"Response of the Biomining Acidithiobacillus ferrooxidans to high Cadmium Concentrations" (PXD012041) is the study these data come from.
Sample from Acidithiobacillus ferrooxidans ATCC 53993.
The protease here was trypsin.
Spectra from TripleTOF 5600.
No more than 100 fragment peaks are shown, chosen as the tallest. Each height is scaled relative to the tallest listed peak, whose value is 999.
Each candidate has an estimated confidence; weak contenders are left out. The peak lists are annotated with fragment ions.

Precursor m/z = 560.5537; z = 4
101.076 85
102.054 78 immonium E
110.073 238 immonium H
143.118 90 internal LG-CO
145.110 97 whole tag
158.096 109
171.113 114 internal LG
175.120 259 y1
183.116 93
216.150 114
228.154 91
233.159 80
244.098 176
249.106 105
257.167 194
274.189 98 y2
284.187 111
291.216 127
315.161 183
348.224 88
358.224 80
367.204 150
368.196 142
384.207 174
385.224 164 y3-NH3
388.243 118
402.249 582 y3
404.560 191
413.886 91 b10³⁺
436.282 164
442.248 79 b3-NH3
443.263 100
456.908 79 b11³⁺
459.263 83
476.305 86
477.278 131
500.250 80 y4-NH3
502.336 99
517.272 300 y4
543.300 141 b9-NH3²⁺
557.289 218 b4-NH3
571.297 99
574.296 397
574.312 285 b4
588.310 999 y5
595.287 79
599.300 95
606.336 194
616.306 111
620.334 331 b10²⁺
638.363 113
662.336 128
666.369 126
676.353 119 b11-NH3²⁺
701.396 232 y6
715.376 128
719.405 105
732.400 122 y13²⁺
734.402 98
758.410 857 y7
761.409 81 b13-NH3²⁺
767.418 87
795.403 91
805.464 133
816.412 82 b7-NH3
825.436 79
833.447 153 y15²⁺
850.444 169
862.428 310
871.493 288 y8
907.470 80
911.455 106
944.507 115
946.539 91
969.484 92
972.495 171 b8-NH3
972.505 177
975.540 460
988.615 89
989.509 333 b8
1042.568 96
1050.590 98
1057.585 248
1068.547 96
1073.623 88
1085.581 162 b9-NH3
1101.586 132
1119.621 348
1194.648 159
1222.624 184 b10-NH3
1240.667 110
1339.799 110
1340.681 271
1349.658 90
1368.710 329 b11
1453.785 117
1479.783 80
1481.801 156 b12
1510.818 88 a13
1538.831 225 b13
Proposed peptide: [iTRAQ4plex]-RGTDTTGRLHELGIADQVR
Estimated confidence: firm, 99%
Other candidates: none
Modified residues: an iTRAQ 4-plex tag on the N-terminus | Bonds covered: 12 of 18 | Protein's organism: Acidithiobacillus ferrooxidans | Order taken from the database: R1-D4, G7-R8, L9-H10